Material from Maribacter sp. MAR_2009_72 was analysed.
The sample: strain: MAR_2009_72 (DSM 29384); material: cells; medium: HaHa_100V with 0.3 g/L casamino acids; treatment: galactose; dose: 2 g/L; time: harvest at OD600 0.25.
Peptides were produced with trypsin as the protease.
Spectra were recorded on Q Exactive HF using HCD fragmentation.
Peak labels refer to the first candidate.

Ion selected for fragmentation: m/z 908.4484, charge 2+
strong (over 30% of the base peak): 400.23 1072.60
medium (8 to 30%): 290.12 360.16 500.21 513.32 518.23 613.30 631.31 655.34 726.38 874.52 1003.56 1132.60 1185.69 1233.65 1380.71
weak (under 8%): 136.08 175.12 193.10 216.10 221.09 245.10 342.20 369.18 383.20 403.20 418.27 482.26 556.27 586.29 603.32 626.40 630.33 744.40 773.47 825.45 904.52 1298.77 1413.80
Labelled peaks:
175.12	y1 +R
400.23	y3 +PQ
513.32	y4 +L
626.40	y5 +L
773.47	y6 +F
874.52	y7 +T
1003.56	y8 +E
1132.60	y9 +E
1233.65	y10 +T
1380.71	y11 +F
221.09	b2 +GY
383.20	y3-NH3
290.12	b3-H2O
193.10	a2
136.08	imm(Y)
Top candidate: GYSQFTEETFLLPQR, 99%
Chemical formula: C83H122N20O26
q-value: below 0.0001
Neutral mass: 1814.882 Da